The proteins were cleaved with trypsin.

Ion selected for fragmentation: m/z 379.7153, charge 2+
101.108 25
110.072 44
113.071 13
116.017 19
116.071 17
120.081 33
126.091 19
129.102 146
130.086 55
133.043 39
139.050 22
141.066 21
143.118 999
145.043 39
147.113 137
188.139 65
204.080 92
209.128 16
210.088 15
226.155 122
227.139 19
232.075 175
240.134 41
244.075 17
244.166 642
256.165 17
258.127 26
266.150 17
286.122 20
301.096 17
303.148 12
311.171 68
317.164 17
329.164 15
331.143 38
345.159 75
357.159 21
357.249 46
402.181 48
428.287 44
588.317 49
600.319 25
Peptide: GAC[Carbamidomethyl]LLPK, 0.60; else other, 0.40
Neutral mass: 757.416 Da
Annotated peaks: K immonium (101.11), y1-H2O (129.10), y1-NH3 (130.09), C(cam) immonium (133.04), y1 (147.11), y2-H2O (226.16), y2-NH3 (227.14), y2 (244.17), int(AC[Carbamidomethyl]L) (345.16), y3 (357.25), b4 (402.18)